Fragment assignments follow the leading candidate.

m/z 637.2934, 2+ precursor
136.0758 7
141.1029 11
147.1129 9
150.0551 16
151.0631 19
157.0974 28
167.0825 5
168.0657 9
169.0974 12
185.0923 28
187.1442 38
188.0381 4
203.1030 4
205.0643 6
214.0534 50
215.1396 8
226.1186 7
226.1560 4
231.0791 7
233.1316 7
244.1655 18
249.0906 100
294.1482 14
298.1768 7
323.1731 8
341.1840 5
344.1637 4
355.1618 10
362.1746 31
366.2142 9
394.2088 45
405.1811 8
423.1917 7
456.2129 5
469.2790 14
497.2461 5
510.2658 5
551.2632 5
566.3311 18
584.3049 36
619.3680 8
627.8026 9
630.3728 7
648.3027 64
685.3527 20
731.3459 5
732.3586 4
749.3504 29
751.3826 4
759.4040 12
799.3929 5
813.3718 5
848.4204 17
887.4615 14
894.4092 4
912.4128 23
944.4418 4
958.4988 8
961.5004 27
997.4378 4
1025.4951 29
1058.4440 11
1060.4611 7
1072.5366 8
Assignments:
  136.0758 imm Y
  147.1129 y1
  185.0923 b2-CH4SO
  231.0791 b2-H2O
  249.0906 b2
  294.1482 y2
  298.1768 b3-CH4SO
  344.1637 b3-H2O
  355.1618 PQE internal
  362.1746 b3
  405.1811 y3-H2O
  423.1917 y3
  456.2129 TPQE internal
  584.3049 y5-CH4SO
  648.3027 y5
  685.3527 y6-CH4SO
  731.3459 y6-H2O
  749.3504 y6
  848.4204 y7-CH4SO
  894.4092 y7-H2O
  912.4128 y7
  961.5004 y8-CH4SO
  1025.4951 y8
Best match: TM(+15.99)LYTPQEM(+15.99)K (confident)
Mass error: -0.6 ppm | Bonds covered: 7 of 9 | Source protein: RuvB-like 1 (RUVBL1, Q9Y265) | Position in protein: 363-372 | Species: Homo sapiens | Precursor neutral mass: 1272.572 Da | Order taken from the database: T1-M2, P6-Q7

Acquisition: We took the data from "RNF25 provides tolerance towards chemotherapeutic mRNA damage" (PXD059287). Derived from Homo sapiens. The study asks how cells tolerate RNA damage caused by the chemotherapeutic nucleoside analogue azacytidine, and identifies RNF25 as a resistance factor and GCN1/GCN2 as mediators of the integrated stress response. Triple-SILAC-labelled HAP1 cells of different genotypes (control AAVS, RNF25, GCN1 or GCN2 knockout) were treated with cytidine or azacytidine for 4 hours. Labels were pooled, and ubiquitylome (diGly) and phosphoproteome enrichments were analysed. The sample: strain: HAP1; material: cells; dose: 5 µM; time: 4 hours; extract: diGly (ubiquitin remnant) peptide enrichment. Digestion: trypsin. Spectra were recorded on Q Exactive Plus using HCD fragmentation.